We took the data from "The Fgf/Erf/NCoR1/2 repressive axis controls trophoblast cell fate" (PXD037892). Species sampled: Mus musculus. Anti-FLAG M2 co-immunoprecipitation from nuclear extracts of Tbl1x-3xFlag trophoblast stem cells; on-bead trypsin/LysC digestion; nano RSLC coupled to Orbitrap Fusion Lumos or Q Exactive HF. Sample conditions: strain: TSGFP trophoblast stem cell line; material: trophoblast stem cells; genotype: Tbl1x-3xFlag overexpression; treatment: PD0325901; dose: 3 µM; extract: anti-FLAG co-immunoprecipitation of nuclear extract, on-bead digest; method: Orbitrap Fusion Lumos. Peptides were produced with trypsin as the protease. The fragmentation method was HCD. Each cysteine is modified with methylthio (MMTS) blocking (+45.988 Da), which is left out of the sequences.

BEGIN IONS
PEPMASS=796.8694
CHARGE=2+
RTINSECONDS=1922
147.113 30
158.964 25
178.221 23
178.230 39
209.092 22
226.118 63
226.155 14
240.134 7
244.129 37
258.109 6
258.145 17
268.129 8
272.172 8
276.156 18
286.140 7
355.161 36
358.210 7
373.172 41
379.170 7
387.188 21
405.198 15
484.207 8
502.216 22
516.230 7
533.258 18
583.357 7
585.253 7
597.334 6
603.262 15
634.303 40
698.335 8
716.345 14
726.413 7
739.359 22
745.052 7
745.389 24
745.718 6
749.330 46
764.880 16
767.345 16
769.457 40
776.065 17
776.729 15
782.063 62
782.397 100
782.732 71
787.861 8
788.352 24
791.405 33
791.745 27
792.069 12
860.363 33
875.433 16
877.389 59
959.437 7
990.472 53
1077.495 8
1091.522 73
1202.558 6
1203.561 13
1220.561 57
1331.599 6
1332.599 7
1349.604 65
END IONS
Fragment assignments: y9 at 1091.52, y11 at 1349.60, b2-H2O at 226.12, y7 at 877.39, y10 at 1220.56, y8 at 990.47, y6 at 749.33, b3 at 373.17, y5 at 634.30, b2 at 244.13, b3-H2O at 355.16, y7-NH3 at 860.36, y1 at 147.11, prec-NH3²⁺ at 788.35, y12²⁺ at 739.36, b4 at 502.22, y3-H2O at 387.19, y2 at 276.16, y4 at 533.26, y2-H2O at 258.15, b5 at 603.26, y3 at 405.20, b6 at 716.35, b4-H2O at 484.21, b6-H2O at 698.34, prec-H2O²⁺ at 787.86, b8 at 959.44, b5-H2O at 585.25, y11-H2O 13C at 1332.60, y4-NH3 at 516.23, y10-H2O at 1202.56, y11-H2O at 1331.60, internal QE at 258.11
Match: DKEETIQDTQEEK
Assignment confidence: 99%
Lower-ranked matches: -
Chemical formula: C64H105N17O30 | Calculated mass: 1591.7213 Da | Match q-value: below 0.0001 | Protein's organism: Mus musculus | Order not fixed by the main ion series: none